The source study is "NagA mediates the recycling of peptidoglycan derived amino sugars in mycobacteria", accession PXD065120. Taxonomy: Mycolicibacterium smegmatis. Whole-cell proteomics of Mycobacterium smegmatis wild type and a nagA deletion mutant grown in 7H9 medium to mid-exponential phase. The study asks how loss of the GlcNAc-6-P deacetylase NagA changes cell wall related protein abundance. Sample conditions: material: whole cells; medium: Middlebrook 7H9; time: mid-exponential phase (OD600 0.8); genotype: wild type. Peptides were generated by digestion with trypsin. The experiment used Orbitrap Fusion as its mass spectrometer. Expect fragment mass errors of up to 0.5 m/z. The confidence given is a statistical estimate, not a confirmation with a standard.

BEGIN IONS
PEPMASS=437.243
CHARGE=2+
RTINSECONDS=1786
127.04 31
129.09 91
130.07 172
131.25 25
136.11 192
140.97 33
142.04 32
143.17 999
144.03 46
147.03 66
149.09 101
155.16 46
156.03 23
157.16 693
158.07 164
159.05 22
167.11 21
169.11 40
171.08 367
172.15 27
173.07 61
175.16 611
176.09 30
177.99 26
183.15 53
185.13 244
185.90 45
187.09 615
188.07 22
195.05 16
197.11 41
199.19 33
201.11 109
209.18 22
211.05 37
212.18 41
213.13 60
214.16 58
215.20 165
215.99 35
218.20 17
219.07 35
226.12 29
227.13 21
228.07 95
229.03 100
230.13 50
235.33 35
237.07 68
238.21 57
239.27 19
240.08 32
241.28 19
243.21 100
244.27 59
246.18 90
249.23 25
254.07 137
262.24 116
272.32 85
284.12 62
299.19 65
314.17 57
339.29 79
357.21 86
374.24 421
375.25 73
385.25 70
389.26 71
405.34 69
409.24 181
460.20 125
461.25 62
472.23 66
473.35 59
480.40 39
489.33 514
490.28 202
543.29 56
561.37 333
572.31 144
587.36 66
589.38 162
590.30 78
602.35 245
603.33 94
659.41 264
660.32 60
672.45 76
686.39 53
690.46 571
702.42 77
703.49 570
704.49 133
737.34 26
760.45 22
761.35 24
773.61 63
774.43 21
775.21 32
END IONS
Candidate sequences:
1. GITLDQAR (99%)
Chemical formula: C36H64N12O13 | Matched intensity: 44% | Backbone bonds with an ion: 6 of 7 | Protein's organism: Mycolicibacterium smegmatis | Measured neutral mass: 872.471 Da | Residues the ladder does not order: G1-I2
Fragment matches: 143.17 a2, 157.16 y1-H2O, 171.08 b2, 175.16 y1, 246.18 y2, 272.32 b3, 357.21 y3-NH3, 374.24 y3, 375.25 y3 isotope, 385.25 b4, 489.33 y4, 490.28 y4 isotope, 602.35 y5, 603.33 y5 isotope, 686.39 y6-NH3, 703.49 y6, 704.49 y6 isotope